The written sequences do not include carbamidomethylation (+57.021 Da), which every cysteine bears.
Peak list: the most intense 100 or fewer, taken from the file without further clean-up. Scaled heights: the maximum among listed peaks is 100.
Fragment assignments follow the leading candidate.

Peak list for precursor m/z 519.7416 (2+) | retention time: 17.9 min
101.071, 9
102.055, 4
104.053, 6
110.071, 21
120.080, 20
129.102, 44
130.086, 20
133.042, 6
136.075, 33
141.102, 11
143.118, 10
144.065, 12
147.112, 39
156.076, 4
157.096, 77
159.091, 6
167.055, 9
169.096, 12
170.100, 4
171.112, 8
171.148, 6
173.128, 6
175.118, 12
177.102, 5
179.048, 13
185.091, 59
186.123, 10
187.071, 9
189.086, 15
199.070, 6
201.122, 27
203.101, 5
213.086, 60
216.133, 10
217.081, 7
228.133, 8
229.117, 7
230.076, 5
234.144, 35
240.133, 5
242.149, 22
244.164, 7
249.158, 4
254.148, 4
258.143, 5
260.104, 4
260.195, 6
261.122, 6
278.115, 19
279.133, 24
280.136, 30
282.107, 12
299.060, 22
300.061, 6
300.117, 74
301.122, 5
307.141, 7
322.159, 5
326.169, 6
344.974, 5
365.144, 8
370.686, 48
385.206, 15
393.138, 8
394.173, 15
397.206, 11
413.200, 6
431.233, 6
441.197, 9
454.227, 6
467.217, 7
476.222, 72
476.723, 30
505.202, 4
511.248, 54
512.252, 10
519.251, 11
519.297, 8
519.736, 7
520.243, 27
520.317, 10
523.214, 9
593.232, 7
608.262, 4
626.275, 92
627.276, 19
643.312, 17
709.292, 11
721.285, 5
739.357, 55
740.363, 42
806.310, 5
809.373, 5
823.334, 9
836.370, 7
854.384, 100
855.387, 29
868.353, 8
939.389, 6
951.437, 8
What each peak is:
- 147.11: y1 +K
- 234.14: y2 +S
- 397.21: y3 +Y
- 454.23: y4 +G
- 511.25: y5 +G
- 626.28: y6 +D
- 739.36: y7 +I
- 854.38: y8 +D
- 951.44: y9 +P
- 476.22: y9++
- 185.09: b2 +SP
- 300.12: b3 +D
- 413.20: b4 +I
- 129.10: y1-H2O
- 130.09: y1-NH3
- 216.13: y2-H2O
- 608.26: y6-H2O
- 836.37: y8-H2O
- 467.22: y9-H2O++
- 282.11: b3-H2O
- 157.10: a2
- 385.21: a4
- 519.74: precursor++
- 201.12: DI-CO internal
- 213.09: PD internal
- 229.12: DI internal
- 230.08: DGG internal
- 326.17: PDI internal
- 365.14: GGYS internal
- 393.14: DGGY internal
- 441.20: PDID internal
- 136.08: immonium Y
- 301.12: b3 isotope
- 476.72: y9++ isotope
- 512.25: y5 isotope
- 627.28: y6 isotope
- 740.36: y7 isotope
- 855.39: y8 isotope
Sequence: SPDIDGGYSK (prob. 99%)
PTMs: none | Monoisotopic mass: 1037.4666 Da | Mass error: +2.0 ppm | Explained intensity: 64% | Bond coverage: 9 of 9 | Source protein: Coadhesin-like (LOC116295811, A0A6P8I3W4) | Position in protein: 163-172 | Precursor neutral mass: 1037.469 Da | Specificity: one end was not made by the enzyme | Order taken from the database: none

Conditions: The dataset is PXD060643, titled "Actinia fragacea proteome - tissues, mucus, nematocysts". Sampled organism(s): Actinia fragacea. Sample details: extract: SDT buffer protein extract, trypsin digest. Digested with trypsin. Spectra from Q Exactive HF.